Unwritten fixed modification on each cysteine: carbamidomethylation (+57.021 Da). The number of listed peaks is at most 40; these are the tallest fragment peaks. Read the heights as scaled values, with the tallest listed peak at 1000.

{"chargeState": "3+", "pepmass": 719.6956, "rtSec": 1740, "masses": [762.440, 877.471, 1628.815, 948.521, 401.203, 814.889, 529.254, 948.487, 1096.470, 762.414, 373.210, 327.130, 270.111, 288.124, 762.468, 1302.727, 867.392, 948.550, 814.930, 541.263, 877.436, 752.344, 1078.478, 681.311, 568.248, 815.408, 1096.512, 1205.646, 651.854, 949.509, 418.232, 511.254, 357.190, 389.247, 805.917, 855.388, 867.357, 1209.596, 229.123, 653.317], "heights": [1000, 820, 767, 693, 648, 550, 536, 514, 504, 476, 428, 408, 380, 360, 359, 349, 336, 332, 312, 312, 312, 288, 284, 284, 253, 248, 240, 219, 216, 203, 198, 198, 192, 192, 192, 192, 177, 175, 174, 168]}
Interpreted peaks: DL internal at 229.123; b3-H2O at 270.111; b3 at 288.124; PND internal at 327.130; y6-NH3++ at 373.210; y3 at 389.247; b4 at 401.203; b5-H2O at 511.254; b5 at 529.254; PSGLAD internal at 541.263; y12++ at 651.854; y6 at 762.440; y15-H2O++ at 805.917; y15++ at 814.930; b8 at 855.388; y7 at 877.471; y8 at 948.487; b11-H2O at 1078.478; b11 at 1096.470; y11 at 1205.646; b12 at 1209.596; y12 at 1302.727; y15 at 1628.815
Proposed peptide: ATDLQPNDPSGLADPYIEIK
Confidence: firm
Calculated mass: 2156.0637 Da; Share of listed intensity explained: 63%; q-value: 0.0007

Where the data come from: The biological source of the sample is Opisthorchis viverrini. The sample: material: 120k extracellular vesicles from adult worm excretory/secretory products; medium: RPMI 1640 with 1% glucose; extract: intravesicular cargo proteins (sonication release); fraction: gel slice 2. Digested with trypsin. What were the spectra measured on? TripleTOF 6600.